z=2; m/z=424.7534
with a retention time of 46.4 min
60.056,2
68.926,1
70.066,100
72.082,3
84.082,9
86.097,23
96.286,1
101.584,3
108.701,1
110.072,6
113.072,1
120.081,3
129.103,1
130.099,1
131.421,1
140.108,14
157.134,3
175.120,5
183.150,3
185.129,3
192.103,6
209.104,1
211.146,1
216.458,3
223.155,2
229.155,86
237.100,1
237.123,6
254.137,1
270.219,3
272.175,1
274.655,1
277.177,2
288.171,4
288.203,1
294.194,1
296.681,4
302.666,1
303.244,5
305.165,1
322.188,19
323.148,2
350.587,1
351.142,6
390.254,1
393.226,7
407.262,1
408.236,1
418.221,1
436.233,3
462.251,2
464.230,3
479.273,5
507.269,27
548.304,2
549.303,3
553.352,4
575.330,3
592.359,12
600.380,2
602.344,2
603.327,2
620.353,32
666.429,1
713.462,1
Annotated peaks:
70.066: Imm-P
86.097: Imm-L/I
110.072: Imm-H
157.134: a1
209.104: internal HA
211.146: y2-H2O
229.155: y2
254.137: b4^2
294.194: a2
305.165: b2-NH3
322.188: b2
323.148: internal HAN
393.226: b3
436.233: internal HANI
479.273: a4
507.269: b4
592.359: a5
602.344: b5-H2O
603.327: b5-NH3
620.353: b5
Candidate: K(prop)HANIPL [0.75]; or (prop)-KHANIPL [0.10]
Organism: Homo sapiens

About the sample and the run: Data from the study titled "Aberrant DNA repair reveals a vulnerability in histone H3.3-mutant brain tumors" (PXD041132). The material is from Homo sapiens. Conditions of this sample: strain: U2OS; material: cells (histone gel bands from total extract). Digested with trypsin. Acquisition: HCD on Q Exactive HF.